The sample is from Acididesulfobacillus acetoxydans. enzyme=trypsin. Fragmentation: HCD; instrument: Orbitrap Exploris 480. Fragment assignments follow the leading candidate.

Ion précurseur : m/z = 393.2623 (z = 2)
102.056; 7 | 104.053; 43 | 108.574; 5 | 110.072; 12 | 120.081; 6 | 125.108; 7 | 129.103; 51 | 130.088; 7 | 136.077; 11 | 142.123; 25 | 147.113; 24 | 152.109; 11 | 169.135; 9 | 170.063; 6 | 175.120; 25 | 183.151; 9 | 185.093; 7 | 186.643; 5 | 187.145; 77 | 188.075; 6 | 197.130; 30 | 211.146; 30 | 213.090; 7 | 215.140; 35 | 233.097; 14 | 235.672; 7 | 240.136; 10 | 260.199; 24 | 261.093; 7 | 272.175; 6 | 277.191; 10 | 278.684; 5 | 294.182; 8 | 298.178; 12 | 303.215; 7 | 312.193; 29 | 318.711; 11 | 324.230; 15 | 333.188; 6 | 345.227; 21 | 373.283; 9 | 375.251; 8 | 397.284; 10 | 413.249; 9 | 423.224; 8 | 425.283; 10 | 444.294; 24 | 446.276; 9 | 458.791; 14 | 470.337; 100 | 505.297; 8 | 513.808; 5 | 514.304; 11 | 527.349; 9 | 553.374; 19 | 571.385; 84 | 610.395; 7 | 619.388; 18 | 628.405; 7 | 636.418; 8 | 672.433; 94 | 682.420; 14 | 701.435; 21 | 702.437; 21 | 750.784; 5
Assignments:
m/z 147.113: y1 +K
m/z 260.199: y2 +I
m/z 373.283: y3 +L
m/z 470.337: y4 +P
m/z 235.672: y4^2
m/z 571.385: y5 +T
m/z 672.433: y6 +T
m/z 215.140: b2 +LT
m/z 129.103: y1-18
m/z 130.088: y1-17
m/z 553.374: y5-18
m/z 277.191: y5-18^2
m/z 197.130: b2-18
m/z 298.178: b3-18
m/z 187.145: a2
m/z 183.151: internal-PL-28
m/z 211.146: internal-PL
m/z 294.182: internal-TPL-18
m/z 312.193: internal-TPL
m/z 324.230: internal-PLI
Best candidate: LTTPLIK, probability 0.99
Modifications: none | Molecular formula: C37H68N8O10 | Calculated mass: 784.5058 Da | Precursor error: +5.3 ppm | Share of listed intensity explained: 57% | Bond coverage: 6 of 6 | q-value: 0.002 | Source protein: NADH-quinone oxidoreductase subunit G 2 (DEACI_0614, A0A8S0VWC8) | Residues: 279-285 | Organism: Acididesulfobacillus acetoxydans | Measured neutral mass: 784.510 Da